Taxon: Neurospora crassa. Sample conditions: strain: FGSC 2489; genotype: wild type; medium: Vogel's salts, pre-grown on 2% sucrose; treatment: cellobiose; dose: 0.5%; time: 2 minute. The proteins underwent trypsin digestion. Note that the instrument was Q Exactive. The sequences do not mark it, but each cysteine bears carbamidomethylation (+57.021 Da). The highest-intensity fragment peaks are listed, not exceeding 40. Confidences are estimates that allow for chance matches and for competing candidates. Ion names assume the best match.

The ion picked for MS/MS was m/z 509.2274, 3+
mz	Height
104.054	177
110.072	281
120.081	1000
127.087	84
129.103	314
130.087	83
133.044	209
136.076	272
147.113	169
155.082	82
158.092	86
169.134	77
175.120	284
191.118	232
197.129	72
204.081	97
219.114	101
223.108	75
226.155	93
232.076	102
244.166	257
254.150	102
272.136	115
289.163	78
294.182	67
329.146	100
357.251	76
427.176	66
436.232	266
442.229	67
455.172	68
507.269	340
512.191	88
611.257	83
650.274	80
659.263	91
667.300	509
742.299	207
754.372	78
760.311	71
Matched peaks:
- 175.120: y1 +R
- 289.163: y2 +N
- 436.232: y3 +F
- 507.269: y4 +A
- 667.300: y5 +C
- 455.172: b4
- 512.191: b5 +G
- 659.263: b6 +F
- 760.311: b7 +T
- 158.092: y1-NH3
- 272.136: y2-NH3
- 650.274: y5-NH3
- 742.299: b7-H2O
- 427.176: a4
- 191.118: internal-AF-CO
- 204.081: internal-CA-CO
- 219.114: internal-AF
- 232.076: internal-CA
- 104.054: Imm-M
- 110.072: Imm-H
- 120.081: Imm-F
- 133.044: Imm-C(cam)
Match: MADHGFTVCAFNR - 99%
Modified residues: only the fixed ones; Molecular formula: C65H96N20O19S2; Calculated monoisotopic mass: 1524.6602 Da; Error: +0.1 ppm; Neutral mass: 1524.660 Da; Order taken from the database: M1-H4